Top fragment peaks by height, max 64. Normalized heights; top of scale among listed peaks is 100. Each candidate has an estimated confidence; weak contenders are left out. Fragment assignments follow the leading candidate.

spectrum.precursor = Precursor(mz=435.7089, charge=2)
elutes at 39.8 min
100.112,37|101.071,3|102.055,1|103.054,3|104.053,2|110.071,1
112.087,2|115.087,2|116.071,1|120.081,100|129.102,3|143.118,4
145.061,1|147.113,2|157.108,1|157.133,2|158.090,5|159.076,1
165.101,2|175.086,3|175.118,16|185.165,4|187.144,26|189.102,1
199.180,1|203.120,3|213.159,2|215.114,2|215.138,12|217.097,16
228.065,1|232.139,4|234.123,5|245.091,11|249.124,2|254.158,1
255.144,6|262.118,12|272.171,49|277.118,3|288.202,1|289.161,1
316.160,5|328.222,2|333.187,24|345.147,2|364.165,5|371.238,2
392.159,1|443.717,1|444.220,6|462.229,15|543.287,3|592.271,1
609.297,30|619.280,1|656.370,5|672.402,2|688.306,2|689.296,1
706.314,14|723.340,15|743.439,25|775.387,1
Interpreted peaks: immonium E (102.055) | immonium R-NH3 (112.087) | immonium F (120.081) | y1-H2O (157.108) | y1-NH3 (158.090) | TG internal (159.076) | y1 (175.118) | y2-NH3 (215.114) | y2 (232.139) | a2 (234.123) | b2-NH3 (245.091) | FE-CO internal (249.124) | b2 (262.118) | FE internal (277.118) | y3-NH3 (316.160) | y3 (333.187) | b3-NH3 (392.159) | y4-H2O (444.220) | y4 (462.229) | y5-NH3 (592.271) | y5 (609.297) | y6-NH3 (706.314) | y6 (723.340)
Best match: FNFETGR
Conf.: firm, 99%
Other contenders: none
Modifications: none | Elemental formula: C39H55N11O12 | Monoisotopic mass: 869.4032 Da | Explained intensity: 53% | Backbone bonds with an ion: 6 of 6 | Precursor neutral mass: 869.403 Da

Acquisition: The biological material was derived from Drosophila melanogaster. The sample was digested using trypsin. The spectra come from Q Exactive, and fragmentation was by HCD.